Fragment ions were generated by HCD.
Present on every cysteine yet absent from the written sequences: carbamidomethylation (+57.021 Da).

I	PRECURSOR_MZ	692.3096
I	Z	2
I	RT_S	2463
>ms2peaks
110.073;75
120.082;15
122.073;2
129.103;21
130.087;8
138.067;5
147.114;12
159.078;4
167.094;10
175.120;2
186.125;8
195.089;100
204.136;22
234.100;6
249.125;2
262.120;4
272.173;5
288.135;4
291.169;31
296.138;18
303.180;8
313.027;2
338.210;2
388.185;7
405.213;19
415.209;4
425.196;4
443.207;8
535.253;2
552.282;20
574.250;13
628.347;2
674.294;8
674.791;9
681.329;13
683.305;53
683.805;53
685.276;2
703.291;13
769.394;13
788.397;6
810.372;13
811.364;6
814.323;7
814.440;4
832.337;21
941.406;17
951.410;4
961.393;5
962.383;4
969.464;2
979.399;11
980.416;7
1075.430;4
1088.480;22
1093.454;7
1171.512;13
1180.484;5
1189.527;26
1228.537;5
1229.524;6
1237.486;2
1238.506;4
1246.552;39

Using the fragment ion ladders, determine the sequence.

Neutral precursor mass: 1382.605 Da, from m/z 692.3096 at charge 2+.

Series: y; read from: C-terminus; start: water plus a proton (19.018):
y1 147.114: +128.096 = K
y2 204.136: +57.022 = G
y3 291.169: +87.033 = S
y4 405.213: +114.044 = N
y5 552.282: +147.069 = F
y6 681.329: +129.047 = E
y7 810.372: +129.043 = E
y8 941.406: +131.034 = M
y9 1088.480: +147.074 = F
y10 1189.527: +101.047 = T
y11 1246.552: +57.025 = G
Last y ion to whole peptide (MH+): 137.06 = H

Reading from the N-terminal end, the b series starts at a proton (1.007):
b2 195.089: +194.082 = a gap (could be G + H, in either order)
b3 296.138: +101.049 = T
b4 443.207: +147.069 = F
b5 574.250: +131.043 = M
b6 703.291: +129.041 = E
b7 832.337: +129.046 = E
b8 979.399: +147.062 = F
b9 1093.454: +114.055 = N
b10 1180.484: +87.030 = S
Step from the last b ion to MH+ less water: 185.12 = a gap (could be G + K, in either order)

The match is the peptide HGTFMEEFNSGK. Its calculated mass is 1382.593 Da.

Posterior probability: 0.99
Fragment annotation: y1 at 147.114, y2 at 204.136, y3 at 291.169, y4 at 405.213, y5 at 552.282, y6 at 681.329, y7 at 810.372, y8 at 941.406, y9 at 1088.480, y10 at 1189.527, y11 at 1246.552, b2 at 195.089, b3 at 296.138, b4 at 443.207, b5 at 574.250, b6 at 703.291, b7 at 832.337, b8 at 979.399, b9 at 1093.454, b10 at 1180.484, y1-18 at 129.103, y1-17 at 130.087, y2-18 at 186.125, y4-17 at 388.185, y5-17 at 535.253, y10-18 at 1171.512, y11-18 at 1228.537, y11-17 at 1229.524, b4-18 at 425.196, b6-18 at 685.276, b7-18 at 814.323, b8-18 at 961.393, b9-18 at 1075.430, a2 at 167.094, a4 at 415.209, a8 at 951.410, prec-18^2 at 683.305, int. GT at 159.078, int. TF at 249.125, int. FN at 262.120, imm(H) at 110.073, imm(F) at 120.082, prec-18^2 13C at 683.805